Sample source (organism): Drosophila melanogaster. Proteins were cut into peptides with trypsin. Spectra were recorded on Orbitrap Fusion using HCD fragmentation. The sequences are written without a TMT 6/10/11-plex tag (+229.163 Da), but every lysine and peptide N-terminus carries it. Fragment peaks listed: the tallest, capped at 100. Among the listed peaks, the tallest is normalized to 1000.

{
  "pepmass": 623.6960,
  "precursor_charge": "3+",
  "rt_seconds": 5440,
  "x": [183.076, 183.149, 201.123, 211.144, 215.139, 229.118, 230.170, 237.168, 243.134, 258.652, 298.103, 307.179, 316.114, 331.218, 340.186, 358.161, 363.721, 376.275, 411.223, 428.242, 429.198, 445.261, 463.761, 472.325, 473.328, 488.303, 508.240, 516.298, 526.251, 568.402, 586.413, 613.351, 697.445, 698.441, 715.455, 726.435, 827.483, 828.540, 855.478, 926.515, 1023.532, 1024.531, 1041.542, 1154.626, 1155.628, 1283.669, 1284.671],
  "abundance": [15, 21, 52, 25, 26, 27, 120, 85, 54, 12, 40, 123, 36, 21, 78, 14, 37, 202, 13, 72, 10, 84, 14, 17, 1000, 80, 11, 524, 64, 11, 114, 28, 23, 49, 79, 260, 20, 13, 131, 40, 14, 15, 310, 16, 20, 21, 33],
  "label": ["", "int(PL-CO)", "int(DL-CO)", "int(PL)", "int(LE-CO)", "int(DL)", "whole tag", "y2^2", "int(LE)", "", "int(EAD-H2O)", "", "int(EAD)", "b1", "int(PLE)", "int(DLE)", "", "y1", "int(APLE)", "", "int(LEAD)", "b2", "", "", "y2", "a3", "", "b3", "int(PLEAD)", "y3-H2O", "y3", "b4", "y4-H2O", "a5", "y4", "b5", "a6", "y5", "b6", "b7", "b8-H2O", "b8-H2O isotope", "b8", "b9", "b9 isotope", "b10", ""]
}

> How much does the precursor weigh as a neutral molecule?
Neutral mass: 1868.066 Da; formula: (m/z − 1.00728) × 3.

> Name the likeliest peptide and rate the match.
TNAPLEADLELPK 0.99

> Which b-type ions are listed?
b1, b2, b3, b4, b5, b6, b7, b8, b9 and b10.

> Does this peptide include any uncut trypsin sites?
No site was missed.

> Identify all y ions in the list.
y1, y2, y3, y4 and y5.

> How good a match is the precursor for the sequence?
Referenced to the computed m/z of 623.6960, the error is +0.1 ppm.